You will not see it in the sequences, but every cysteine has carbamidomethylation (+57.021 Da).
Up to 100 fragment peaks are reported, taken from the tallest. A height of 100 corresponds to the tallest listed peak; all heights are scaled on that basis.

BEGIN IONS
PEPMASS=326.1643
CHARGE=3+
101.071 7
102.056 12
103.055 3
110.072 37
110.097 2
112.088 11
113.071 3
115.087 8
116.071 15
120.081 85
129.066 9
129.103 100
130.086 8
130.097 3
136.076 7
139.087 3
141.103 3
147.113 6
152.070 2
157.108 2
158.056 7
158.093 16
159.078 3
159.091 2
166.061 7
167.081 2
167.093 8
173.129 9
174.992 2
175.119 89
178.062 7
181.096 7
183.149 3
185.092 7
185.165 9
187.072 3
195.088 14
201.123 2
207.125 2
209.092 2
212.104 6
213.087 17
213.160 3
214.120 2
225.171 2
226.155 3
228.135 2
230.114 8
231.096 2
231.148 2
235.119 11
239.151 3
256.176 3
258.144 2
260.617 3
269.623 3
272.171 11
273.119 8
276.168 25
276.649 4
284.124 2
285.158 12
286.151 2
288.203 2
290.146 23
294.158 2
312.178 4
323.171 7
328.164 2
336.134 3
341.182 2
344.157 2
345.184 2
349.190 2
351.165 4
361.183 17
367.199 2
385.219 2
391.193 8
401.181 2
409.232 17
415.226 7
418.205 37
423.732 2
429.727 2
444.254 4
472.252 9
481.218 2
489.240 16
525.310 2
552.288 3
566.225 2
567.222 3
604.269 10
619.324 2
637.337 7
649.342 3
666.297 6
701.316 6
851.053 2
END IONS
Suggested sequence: FKPDAGADR
Certainty: probable, 90%
PTMs: none; Elemental formula: C42H65N13O14; Monoisotopic mass: 975.4774 Da; Mass error: -6.5 ppm; Matched intensity: 41%; Bond coverage: 7 of 8; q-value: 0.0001; Protein match: Stress responsive A/B barrel domain-containing protein (NCU09182, Q7S333); Position in protein: 65-73; Protein's organism: Neurospora crassa; Order not shown by the fragments: F1-K2
Ion assignments: imm R-NH3 (112.088) | imm F (120.081) | y1-H2O (157.108) | y1-NH3 (158.093) | y1 (175.119) | y3++ (181.096) | y2-NH3 (273.119) | b2 (276.168) | internal PDA (284.124) | y2 (290.146) | internal KPD (341.182) | y3-NH3 (344.157) | y7++ (351.165) | y3 (361.183) | y4-NH3 (401.181) | y4 (418.205) | y5 (489.240) | y6 (604.269) | y7 (701.316)

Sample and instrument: Origin (species): Neurospora crassa. Sample details: strain: FGSC 2489; genotype: wild type; medium: Vogel's salts, pre-grown on 2% sucrose; treatment: D-galacturonic acid + L-rhamnose; dose: 1 mM each; time: 2 minute. Proteins were proteolysed with trypsin. Data were collected on Q Exactive.